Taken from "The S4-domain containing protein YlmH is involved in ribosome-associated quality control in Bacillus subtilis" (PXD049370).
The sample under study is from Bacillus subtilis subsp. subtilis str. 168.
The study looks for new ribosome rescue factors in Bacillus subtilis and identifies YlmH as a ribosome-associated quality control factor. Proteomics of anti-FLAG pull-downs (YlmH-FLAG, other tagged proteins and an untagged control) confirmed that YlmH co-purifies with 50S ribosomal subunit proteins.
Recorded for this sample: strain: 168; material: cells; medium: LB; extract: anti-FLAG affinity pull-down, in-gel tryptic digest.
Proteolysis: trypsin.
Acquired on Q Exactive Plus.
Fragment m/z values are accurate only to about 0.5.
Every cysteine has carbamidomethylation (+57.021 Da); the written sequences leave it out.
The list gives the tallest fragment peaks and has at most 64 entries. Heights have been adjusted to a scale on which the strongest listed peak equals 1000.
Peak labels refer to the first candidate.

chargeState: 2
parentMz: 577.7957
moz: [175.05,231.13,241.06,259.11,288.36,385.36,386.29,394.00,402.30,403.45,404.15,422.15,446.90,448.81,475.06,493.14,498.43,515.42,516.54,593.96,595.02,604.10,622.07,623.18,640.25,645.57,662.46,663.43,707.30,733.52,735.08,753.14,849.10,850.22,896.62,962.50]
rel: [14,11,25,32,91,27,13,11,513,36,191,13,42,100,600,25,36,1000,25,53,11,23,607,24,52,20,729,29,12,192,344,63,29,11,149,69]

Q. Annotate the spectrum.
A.
* 288.36 = y2 +LR
* 402.30 = y3 +N
* 515.42 = y4 +L
* 662.46 = y5 +F
* 733.52 = y6 +A
* 896.62 = y7 +Y
* 448.81 = y7 2+
* 259.11 = b2 +EE
* 493.14 = b4 +YA
* 640.25 = b5 +F
* 385.36 = y3-NH3
* 498.43 = y4-NH3
* 241.06 = b2-H2O
* 404.15 = b3-H2O
* 962.50 = b8-H2O
* 231.13 = a2
* 403.45 = y3 isotope
* 516.54 = y4 isotope
* 663.43 = y5 isotope

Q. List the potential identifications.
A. EEYAFLNLR
How sure: 99%